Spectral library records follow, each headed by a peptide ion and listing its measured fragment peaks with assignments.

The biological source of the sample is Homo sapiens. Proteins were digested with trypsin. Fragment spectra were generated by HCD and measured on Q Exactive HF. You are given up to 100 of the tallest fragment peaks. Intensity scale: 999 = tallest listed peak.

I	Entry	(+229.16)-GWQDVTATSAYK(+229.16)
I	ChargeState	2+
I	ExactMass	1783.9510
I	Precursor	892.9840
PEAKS
136.076 : 24 Imm-Y
138.055 : 40
148.940 : 14
155.126 : 24
159.092 : 71 Imm-W
170.060 : 21
173.150 : 60
175.156 : 25
176.160 : 33
186.153 : 99
187.087 : 15
188.160 : 58
188.166 : 16
222.157 : 16
229.167 : 33
230.170 : 692 tag ion
230.177 : 89
244.093 : 25 internal QD
247.197 : 18
248.181 : 14
259.197 : 76 a1
287.191 : 263 b1
298.119 : 14
304.365 : 28
330.234 : 39
343.161 : 23 internal QDV
358.228 : 71
376.276 : 318 y1
385.221 : 22
430.172 : 24 internal WQD
444.272 : 14
445.276 : 233 a2
457.298 : 16
473.271 : 205 b2
489.359 : 57
490.298 : 47
539.339 : 210 y2
573.334 : 91 a3
586.340 : 30
601.330 : 164 b3
601.355 : 17
610.377 : 115 y3
617.419 : 23
618.357 : 21
644.371 : 75
673.379 : 23
697.408 : 184 y4
697.504 : 17
699.332 : 18 b4-NH3
700.383 : 22
715.350 : 22
716.304 : 17
716.357 : 999 b4
716.487 : 21
717.410 : 29
754.435 : 16
756.926 : 24
780.445 : 18 y5-H2O
787.429 : 58 a5
798.455 : 142 y5
800.444 : 21
815.425 : 200 b5
828.443 : 51
851.486 : 17 y6-H2O
861.478 : 18
869.493 : 129 y6
870.970 : 20
872.446 : 70
884.475 : 18 precursor-NH3 2+
885.024 : 14
888.477 : 25 a6
898.464 : 44 b6-H2O
915.488 : 20
916.473 : 143 b6
923.474 : 25
941.524 : 25
943.485 : 18
952.529 : 24 y7-H2O
959.516 : 20 a7
969.499 : 25 b7-H2O
970.540 : 158 y7
987.510 : 88 b7
1044.530 : 21
1069.612 : 89 y8
1088.557 : 65 b8
1139.565 : 16
1157.579 : 41 b9-H2O
1175.592 : 20 b9
1184.639 : 48 y9
1200.615 : 16
1228.616 : 27 b10-H2O
1246.630 : 40 b10
1312.700 : 26 y10
1409.690 : 21 b11
1537.132 : 16
1555.798 : 20
1613.821 : 20
1626.835 : 25
1627.835 : 57
1630.839 : 105
Confidence in the match: 0.99

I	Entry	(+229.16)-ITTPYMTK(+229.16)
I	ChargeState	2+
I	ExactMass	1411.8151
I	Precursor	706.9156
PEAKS
110.072 : 66
120.081 : 29
136.076 : 46 Imm-Y
155.126 : 20
173.150 : 71
175.119 : 11
175.156 : 20
176.160 : 29
186.153 : 64
188.160 : 44
208.334 : 21
222.157 : 13
229.167 : 30
229.186 : 12
230.170 : 999 tag ion
230.176 : 69
233.128 : 55 internal PY-CO
248.181 : 98
248.187 : 25
261.123 : 77 internal PY
313.244 : 12
315.259 : 242 a1
323.205 : 23
343.254 : 258 b1
362.171 : 14 internal TPY
376.276 : 185 y1
392.164 : 23 internal PYM
400.276 : 65
400.312 : 23
416.307 : 28 a2
426.291 : 36 b2-H2O
433.298 : 10
444.302 : 226 b2
454.245 : 17
457.296 : 18
459.312 : 18 y2-H2O
473.328 : 20
475.201 : 11
477.323 : 181 y2
483.313 : 21
493.212 : 18 internal TPYM
501.323 : 75
517.355 : 72 a3
527.339 : 55 b3-H2O
545.350 : 148 b3
608.364 : 149 y3
639.315 : 12
684.902 : 18
710.355 : 12
711.354 : 13
714.362 : 40
771.427 : 59 y4
777.471 : 43 a5
805.466 : 64 b5
815.408 : 10
824.451 : 13
850.469 : 18 y5-H2O
868.480 : 358 y5
908.513 : 20 a6
925.503 : 24
936.506 : 31 b6
969.527 : 57 y6
1026.549 : 21
1037.553 : 13 b7
1052.564 : 11 y7-H2O
1070.575 : 92 y7
1183.662 : 20
1214.678 : 20
1240.691 : 12
1254.698 : 23
1255.698 : 36
1257.705 : 24
1258.705 : 88
Confidence in the match: 0.99

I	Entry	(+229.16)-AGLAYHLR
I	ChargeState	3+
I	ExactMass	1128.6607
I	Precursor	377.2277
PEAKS
110.072 : 738 Imm-H
110.645 : 14
112.087 : 27 Imm-R-NH3
115.087 : 26
116.071 : 49
119.049 : 128
120.081 : 13
136.076 : 999 Imm-Y
138.066 : 28
143.118 : 21 internal GL-CO
156.113 : 58
157.108 : 26 y1-H2O
158.092 : 91 y1-NH3
166.061 : 66
167.104 : 18
171.113 : 13 internal GL
173.150 : 21
175.119 : 545 y1
175.156 : 15
176.160 : 25
178.134 : 26
183.113 : 14
183.149 : 13
185.127 : 21 internal LA
188.160 : 23
207.113 : 33
208.129 : 17
211.006 : 19
213.135 : 289 y3 2+
216.642 : 12
223.155 : 157 internal HL-CO
227.136 : 12
229.155 : 15
229.167 : 13
230.170 : 351 tag ion
230.176 : 53
248.181 : 23
251.150 : 184 internal HL
253.166 : 17
264.156 : 13
268.177 : 16
271.176 : 82 y2-NH3
273.135 : 59 internal YH-CO
273.212 : 134 a1
273.219 : 14
277.148 : 13
283.732 : 19
284.103 : 60
288.203 : 429 y2
290.668 : 82
294.666 : 18 y4 2+
295.152 : 12
298.188 : 16
301.129 : 188 internal YH
301.207 : 351 b1
304.368 : 22
314.239 : 12
329.208 : 13
330.233 : 119 a2
331.254 : 19
344.213 : 12
347.219 : 31
354.156 : 34
357.226 : 28
358.229 : 965 b2
360.253 : 21
365.229 : 25
372.167 : 73 internal AYH
372.214 : 14
373.198 : 29
387.256 : 30
390.225 : 49
408.235 : 105 y3-NH3
414.213 : 52 internal YHL
415.250 : 213
425.262 : 385 y3
431.275 : 16
432.277 : 228
435.245 : 13
443.318 : 548 a3
470.312 : 18
470.329 : 30
471.313 : 796 b3
488.358 : 15
489.360 : 280
514.355 : 107 a4
515.314 : 110
526.283 : 30
542.308 : 14
542.350 : 317 b4
543.309 : 156
571.300 : 22 y4-NH3
588.326 : 157 y4
588.428 : 16
597.357 : 13
642.337 : 14 y5-NH3
659.362 : 105 y5
677.417 : 28 a5
705.413 : 23 b5
829.469 : 25 y7
Confidence in the match: 0.99

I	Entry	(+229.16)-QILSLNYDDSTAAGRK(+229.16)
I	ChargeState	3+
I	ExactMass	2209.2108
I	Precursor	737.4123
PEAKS
110.072 : 129
120.081 : 37
136.076 : 195 Imm-Y
156.077 : 45
171.076 : 64
173.083 : 32
173.128 : 61 internal LS-CO
173.150 : 75
175.119 : 40
176.160 : 69
176.166 : 66
186.153 : 76
188.160 : 80
188.166 : 46
200.103 : 46 internal AAG
201.100 : 45
201.123 : 57 internal LS
203.113 : 41
204.110 : 39
208.874 : 37
228.134 : 44 internal LN
230.170 : 999 tag ion
230.176 : 382
247.197 : 70
248.181 : 89
250.119 : 41 internal NY-CO
273.212 : 32
278.114 : 32 internal NY
296.197 : 37
315.258 : 40
330.234 : 226 a1
331.224 : 86
343.253 : 45
358.229 : 620 b1
359.218 : 150
366.240 : 35 y5 2+
376.276 : 308 y1
384.297 : 67
400.277 : 39
402.261 : 36
430.256 : 82
441.318 : 102
443.318 : 112 a2
460.280 : 337 y7 2+
471.313 : 352 b2
501.326 : 62
517.793 : 162 y8 2+
544.300 : 218
562.294 : 61
572.372 : 145 y3-NH3
584.397 : 252 b3
588.386 : 81
589.397 : 37 y3
590.373 : 35
629.388 : 85
643.409 : 147 y4-NH3
653.418 : 96 b4-H2O
656.839 : 34 y10 2+
657.383 : 143
660.435 : 35 y4
671.429 : 280 b4
675.418 : 123
677.320 : 39
694.453 : 58
705.409 : 38
713.859 : 46 y11 2+
714.446 : 85 y5-NH3
720.433 : 35
728.420 : 143
731.472 : 45 y5
746.455 : 137
762.427 : 52
764.437 : 42
766.501 : 43 b5-H2O
784.513 : 89 b5
799.456 : 86
813.918 : 45 y13 2+
817.458 : 43
817.497 : 101
818.460 : 57
870.460 : 47 y14 2+
877.451 : 33
886.489 : 58
898.556 : 130 b6
902.523 : 40 y7-NH3
919.552 : 121 y7
926.984 : 37
930.578 : 42
1017.549 : 35 y8-NH3
1027.052 : 50
1028.556 : 39
1034.580 : 76 y8
1115.656 : 40
1132.580 : 39 y9-NH3
1149.605 : 60 y9
1298.711 : 33
1312.671 : 37 y10
1315.735 : 220
1426.715 : 58 y11
1626.831 : 36 y13
Confidence in the match: 0.99